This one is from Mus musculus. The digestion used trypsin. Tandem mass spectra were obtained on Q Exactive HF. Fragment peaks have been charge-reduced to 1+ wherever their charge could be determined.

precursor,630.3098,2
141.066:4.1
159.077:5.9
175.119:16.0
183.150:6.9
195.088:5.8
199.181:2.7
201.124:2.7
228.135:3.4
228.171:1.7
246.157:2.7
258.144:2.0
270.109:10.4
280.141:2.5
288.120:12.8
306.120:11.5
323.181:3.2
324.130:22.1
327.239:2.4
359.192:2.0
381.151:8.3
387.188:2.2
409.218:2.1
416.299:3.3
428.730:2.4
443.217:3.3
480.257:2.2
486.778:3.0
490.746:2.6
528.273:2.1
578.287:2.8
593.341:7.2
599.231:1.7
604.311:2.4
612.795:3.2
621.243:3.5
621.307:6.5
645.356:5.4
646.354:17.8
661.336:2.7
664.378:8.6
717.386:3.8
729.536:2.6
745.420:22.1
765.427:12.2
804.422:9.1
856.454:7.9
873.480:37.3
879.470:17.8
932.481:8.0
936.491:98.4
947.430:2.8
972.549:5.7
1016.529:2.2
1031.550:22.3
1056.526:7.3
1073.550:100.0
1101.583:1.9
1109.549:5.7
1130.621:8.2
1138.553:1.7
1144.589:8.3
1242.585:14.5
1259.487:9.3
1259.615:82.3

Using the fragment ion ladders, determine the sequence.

The 2+ precursor ion, m/z 630.3098, has neutral mass 1258.605 Da.

For the y series, read from the C-terminus and start from water plus a proton (19.018):
y1 175.119: +156.101 = R
y2 246.157: +71.038 = A
y3 409.218: +163.061 = Y
y4 480.257: +71.039 = A
y5 593.341: +113.084 = L/I
y6 664.378: +71.037 = A
y7 765.427: +101.049 = T
y8 879.470: +114.043 = N
y9 936.491: +57.021 = G
y10 1073.550: +137.059 = H
y11 1144.589: +71.039 = A
The last y ion falls 115.02 short of MH+, which corresponds to D

b-ion ladder, read starting at the N-terminus, from a single proton (1.007):
b(n) 324.130: +323.123 = a gap that may be H + W (this step gives no order)
b(n) 381.151: +57.021 = G

The assignment is DAHGNTALAYAR, and calculation gives its mass as 1258.605 Da. Caveat: nothing in these steps tells L from I.

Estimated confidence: 99%
Labelled peaks: a2 159.08, y1 175.12, internal HG 195.09, y2 246.16, b3-H2O 306.12, b3 324.13, b4 381.15, y3 409.22, y4 480.26, y10-H2O++ 528.27, y5 593.34, precursor-H2O++ 621.31, y6 664.38, y7 765.43, y8 879.47, y9 936.49, y10-NH3 1056.53, y10 1073.55, y11 1144.59, precursor 1259.62